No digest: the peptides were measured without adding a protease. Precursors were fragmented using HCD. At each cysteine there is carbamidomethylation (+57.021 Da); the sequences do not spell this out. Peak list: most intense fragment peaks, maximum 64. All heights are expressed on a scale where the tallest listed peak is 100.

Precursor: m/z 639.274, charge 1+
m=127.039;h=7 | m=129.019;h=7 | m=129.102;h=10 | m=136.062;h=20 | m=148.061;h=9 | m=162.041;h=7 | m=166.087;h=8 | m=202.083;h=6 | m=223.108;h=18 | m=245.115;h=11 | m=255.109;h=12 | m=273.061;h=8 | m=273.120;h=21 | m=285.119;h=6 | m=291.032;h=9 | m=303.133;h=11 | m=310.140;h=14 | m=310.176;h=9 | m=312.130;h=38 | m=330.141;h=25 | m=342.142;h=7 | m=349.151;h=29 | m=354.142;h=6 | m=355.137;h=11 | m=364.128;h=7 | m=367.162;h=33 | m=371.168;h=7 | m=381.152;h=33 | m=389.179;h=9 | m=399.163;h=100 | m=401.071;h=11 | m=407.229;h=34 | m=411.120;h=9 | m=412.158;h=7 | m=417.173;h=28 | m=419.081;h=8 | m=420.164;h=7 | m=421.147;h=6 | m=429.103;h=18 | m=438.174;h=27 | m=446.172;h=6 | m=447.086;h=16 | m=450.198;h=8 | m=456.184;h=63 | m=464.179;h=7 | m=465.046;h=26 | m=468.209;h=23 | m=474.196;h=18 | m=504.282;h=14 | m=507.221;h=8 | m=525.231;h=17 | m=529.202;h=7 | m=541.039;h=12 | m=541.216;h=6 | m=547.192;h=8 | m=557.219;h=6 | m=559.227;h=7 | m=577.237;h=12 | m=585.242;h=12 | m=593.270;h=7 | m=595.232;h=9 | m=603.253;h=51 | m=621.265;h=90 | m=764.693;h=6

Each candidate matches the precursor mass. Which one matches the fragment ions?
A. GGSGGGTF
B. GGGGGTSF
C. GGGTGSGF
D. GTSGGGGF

C, namely GGGTGSGF. The b and y ion matches total 4 for A, 4 for B, 10 for C and 5 for D.

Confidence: confident, 99%
Explained peaks:
166.087	y1
202.083	internal GSG
223.108	y2
255.109	b4-H2O
273.120	b4
303.133	internal GTGS
310.140	y3
312.130	b5-H2O
330.141	b5
349.151	y4-H2O
367.162	y4
389.179	a6
399.163	b6-H2O
417.173	b6
450.198	y5-H2O
456.184	b7-H2O
468.209	y5
474.196	b7
507.221	y6-H2O
525.231	y6
621.265	precursor-H2O